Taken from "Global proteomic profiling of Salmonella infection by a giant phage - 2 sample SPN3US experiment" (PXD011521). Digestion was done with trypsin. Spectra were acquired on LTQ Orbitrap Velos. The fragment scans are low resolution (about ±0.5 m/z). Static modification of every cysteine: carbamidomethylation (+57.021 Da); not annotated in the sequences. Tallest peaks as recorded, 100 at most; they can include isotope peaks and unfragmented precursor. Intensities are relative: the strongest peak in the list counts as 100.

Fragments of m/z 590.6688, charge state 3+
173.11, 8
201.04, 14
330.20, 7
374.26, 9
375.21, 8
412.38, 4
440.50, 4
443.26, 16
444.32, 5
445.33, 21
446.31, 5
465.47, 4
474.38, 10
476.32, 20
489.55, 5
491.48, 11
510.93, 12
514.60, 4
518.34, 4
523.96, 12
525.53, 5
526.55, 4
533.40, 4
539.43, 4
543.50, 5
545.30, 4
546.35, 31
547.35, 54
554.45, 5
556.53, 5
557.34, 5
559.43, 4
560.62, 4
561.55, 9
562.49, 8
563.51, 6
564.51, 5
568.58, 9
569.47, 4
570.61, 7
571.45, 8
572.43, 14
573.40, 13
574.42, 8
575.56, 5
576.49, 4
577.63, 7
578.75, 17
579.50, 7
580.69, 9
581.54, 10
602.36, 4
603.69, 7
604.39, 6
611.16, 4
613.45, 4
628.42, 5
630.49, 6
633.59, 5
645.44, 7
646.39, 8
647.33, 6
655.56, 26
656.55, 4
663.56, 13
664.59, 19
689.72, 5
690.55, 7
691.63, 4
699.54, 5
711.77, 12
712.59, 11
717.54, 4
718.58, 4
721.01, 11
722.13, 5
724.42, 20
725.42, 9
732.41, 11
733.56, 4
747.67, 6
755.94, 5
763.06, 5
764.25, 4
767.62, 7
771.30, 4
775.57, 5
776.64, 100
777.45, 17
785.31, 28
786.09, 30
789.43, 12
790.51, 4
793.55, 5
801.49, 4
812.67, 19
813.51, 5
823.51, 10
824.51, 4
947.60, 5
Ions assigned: 776.64 = y16-H2O^2, 546.35 = y5, 785.31 = y16^2, 655.56 = y14-H2O^2, 445.33 = y4, 724.42 = b7, 664.59 = y14^2, 812.67 = b17^2, 443.26 = b4, 201.04 = b2, 663.56 = b14^2, 523.96 = y11^2, 789.43 = y8, 510.93 = b11-H2O^2, 732.41 = y7, 491.48 = b10^2, 721.01 = y15^2, 823.51 = b8, 474.38 = y10^2, 725.42 = b7 M+1, 580.69 = y12^2, 374.26 = y3, 173.11 = a2, 645.44 = y6, 330.20 = b3, 947.60 = y10, 444.32 = b4 M+1, 446.31 = y4 M+1, 733.56 = y7 M+1, 824.51 = b8 M+1, 790.51 = y8 M+1
Possible identities:
1. SLELPAIVGTGSVTAQVK	0.99
Modified residues: none
Intensity explained: 48%
Backbone bonds with an ion: 13 of 17